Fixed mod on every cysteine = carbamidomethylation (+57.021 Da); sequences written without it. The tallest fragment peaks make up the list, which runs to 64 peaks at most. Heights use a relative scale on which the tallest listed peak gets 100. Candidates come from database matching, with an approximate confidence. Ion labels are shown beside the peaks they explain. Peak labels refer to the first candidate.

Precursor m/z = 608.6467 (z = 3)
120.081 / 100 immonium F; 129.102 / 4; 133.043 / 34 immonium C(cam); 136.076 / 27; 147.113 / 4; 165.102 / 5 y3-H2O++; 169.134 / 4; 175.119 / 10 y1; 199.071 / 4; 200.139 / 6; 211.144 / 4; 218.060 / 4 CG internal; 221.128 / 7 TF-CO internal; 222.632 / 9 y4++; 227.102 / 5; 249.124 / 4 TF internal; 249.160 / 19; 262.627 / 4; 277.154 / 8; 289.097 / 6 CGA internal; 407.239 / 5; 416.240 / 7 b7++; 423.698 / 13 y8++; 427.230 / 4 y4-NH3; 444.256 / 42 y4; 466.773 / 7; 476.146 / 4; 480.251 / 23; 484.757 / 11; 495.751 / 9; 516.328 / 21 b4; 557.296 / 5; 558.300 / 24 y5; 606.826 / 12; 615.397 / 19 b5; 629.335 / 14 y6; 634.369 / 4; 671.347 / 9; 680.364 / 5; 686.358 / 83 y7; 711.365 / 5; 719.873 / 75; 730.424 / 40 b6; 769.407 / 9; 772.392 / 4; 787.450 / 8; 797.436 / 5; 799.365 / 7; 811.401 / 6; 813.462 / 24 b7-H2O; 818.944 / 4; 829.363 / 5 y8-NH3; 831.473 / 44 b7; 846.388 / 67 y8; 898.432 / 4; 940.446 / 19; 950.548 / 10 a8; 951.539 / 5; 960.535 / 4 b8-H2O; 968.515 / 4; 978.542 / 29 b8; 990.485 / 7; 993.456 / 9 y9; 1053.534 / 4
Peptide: RLFVVDTFCGANPATR
Match probability: 99%
Could also be: nothing close
PTMs: only the fixed ones; Elemental formula: C80H126N24O23S; Explained intensity: 65%; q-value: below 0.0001; From protein: Phosphoenolpyruvate carboxykinase (ATP) (pckA, A0A6N2V4I3); Neutral mass: 1822.918 Da
Probably mixed in: YLEMAEGYIK (2+), giving y1 147.11, b2 277.15, y6 680.36, y7 811.40, y8 940.45, y9 1053.53

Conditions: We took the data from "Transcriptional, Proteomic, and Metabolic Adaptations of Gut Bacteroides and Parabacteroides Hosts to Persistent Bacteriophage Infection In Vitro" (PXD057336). Proteins were cut into peptides with trypsin. Measured on Orbitrap Exploris 480 (HCD).